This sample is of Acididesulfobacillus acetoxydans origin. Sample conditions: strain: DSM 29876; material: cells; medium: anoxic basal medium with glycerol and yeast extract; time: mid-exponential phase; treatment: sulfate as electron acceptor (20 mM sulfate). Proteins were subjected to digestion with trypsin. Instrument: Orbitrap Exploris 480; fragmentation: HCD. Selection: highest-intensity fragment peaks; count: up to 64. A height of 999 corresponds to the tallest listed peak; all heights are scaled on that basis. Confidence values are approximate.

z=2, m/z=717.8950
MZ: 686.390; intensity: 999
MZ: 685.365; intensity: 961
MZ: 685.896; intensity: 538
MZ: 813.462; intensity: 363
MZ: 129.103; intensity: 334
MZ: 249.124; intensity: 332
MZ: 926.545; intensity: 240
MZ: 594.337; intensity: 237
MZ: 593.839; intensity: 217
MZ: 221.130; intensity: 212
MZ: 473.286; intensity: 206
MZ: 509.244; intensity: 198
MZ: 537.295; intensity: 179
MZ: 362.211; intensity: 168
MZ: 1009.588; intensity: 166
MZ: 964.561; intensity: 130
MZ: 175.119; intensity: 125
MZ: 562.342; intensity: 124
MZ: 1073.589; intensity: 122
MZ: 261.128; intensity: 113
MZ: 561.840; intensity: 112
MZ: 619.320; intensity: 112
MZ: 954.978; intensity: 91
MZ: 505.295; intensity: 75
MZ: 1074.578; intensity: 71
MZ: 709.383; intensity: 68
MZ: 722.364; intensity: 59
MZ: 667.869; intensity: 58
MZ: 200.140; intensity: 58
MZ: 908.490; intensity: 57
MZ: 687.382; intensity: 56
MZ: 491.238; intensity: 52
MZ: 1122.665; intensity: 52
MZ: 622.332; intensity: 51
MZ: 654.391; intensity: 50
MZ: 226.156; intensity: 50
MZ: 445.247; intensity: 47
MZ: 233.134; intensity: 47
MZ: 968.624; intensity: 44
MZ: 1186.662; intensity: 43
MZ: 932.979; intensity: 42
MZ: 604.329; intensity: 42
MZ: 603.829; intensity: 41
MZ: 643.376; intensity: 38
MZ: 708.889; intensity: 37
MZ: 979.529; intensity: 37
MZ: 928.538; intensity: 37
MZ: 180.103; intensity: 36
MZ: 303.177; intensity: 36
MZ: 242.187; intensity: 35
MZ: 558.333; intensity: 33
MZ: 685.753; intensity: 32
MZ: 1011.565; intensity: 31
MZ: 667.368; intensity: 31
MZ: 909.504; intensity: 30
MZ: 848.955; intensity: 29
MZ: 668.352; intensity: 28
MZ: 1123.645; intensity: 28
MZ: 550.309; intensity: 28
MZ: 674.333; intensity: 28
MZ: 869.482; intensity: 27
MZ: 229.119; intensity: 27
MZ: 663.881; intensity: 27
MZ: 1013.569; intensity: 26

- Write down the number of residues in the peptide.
  It contains 12 residues.

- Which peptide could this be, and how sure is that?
  TFIM[+15.9949]LKPDAVQR
How sure: almost certain, 99%

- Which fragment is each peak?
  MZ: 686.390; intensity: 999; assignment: ?
MZ: 685.365; intensity: 961; assignment: y6
MZ: 685.896; intensity: 538; assignment: prec-CH4SO++
MZ: 813.462; intensity: 363; assignment: y7
MZ: 129.103; intensity: 334; assignment: ?
MZ: 249.124; intensity: 332; assignment: b2
MZ: 926.545; intensity: 240; assignment: y8
MZ: 594.337; intensity: 237; assignment: a5
MZ: 593.839; intensity: 217; assignment: y10++
MZ: 221.130; intensity: 212; assignment: a2
MZ: 473.286; intensity: 206; assignment: y4
MZ: 509.244; intensity: 198; assignment: b4
MZ: 537.295; intensity: 179; assignment: y9++
MZ: 362.211; intensity: 168; assignment: b3
MZ: 1009.588; intensity: 166; assignment: y9-CH4SO
MZ: 964.561; intensity: 130; assignment: ?
MZ: 175.119; intensity: 125; assignment: y1
MZ: 562.342; intensity: 124; assignment: y10-CH4SO++ isotope
MZ: 1073.589; intensity: 122; assignment: y9
MZ: 261.128; intensity: 113; assignment: internal IM[+15.9949]
MZ: 561.840; intensity: 112; assignment: y10-CH4SO++
MZ: 619.320; intensity: 112; assignment: ?
MZ: 954.978; intensity: 91; assignment: ?
MZ: 505.295; intensity: 75; assignment: y9-CH4SO++
MZ: 1074.578; intensity: 71; assignment: ?
MZ: 709.383; intensity: 68; assignment: prec-NH3++
MZ: 722.364; intensity: 59; assignment: ?
MZ: 667.869; intensity: 58; assignment: ?
MZ: 200.140; intensity: 58; assignment: ?
MZ: 908.490; intensity: 57; assignment: ?
MZ: 687.382; intensity: 56; assignment: ?
MZ: 491.238; intensity: 52; assignment: b4-H2O
MZ: 1122.665; intensity: 52; assignment: y10-CH4SO
MZ: 622.332; intensity: 51; assignment: b5
MZ: 654.391; intensity: 50; assignment: ?
MZ: 226.156; intensity: 50; assignment: internal KP
MZ: 445.247; intensity: 47; assignment: b4-CH4SO
MZ: 233.134; intensity: 47; assignment: internal IM[+15.9949]-CO
MZ: 968.624; intensity: 44; assignment: ?
MZ: 1186.662; intensity: 43; assignment: y10
MZ: 932.979; intensity: 42; assignment: ?
MZ: 604.329; intensity: 42; assignment: ?
MZ: 603.829; intensity: 41; assignment: ?
MZ: 643.376; intensity: 38; assignment: ?
MZ: 708.889; intensity: 37; assignment: prec-H2O++
MZ: 979.529; intensity: 37; assignment: ?
MZ: 928.538; intensity: 37; assignment: ?
MZ: 180.103; intensity: 36; assignment: ?
MZ: 303.177; intensity: 36; assignment: y2
MZ: 242.187; intensity: 35; assignment: internal LK
MZ: 558.333; intensity: 33; assignment: b5-CH4SO
MZ: 685.753; intensity: 32; assignment: ?
MZ: 1011.565; intensity: 31; assignment: ?
MZ: 667.368; intensity: 31; assignment: y11++
MZ: 909.504; intensity: 30; assignment: y8-NH3
MZ: 848.955; intensity: 29; assignment: ?
MZ: 668.352; intensity: 28; assignment: ?
MZ: 1123.645; intensity: 28; assignment: ?
MZ: 550.309; intensity: 28; assignment: ?
MZ: 674.333; intensity: 28; assignment: ?
MZ: 869.482; intensity: 27; assignment: ?
MZ: 229.119; intensity: 27; assignment: ?
MZ: 663.881; intensity: 27; assignment: ?
MZ: 1013.569; intensity: 26; assignment: ?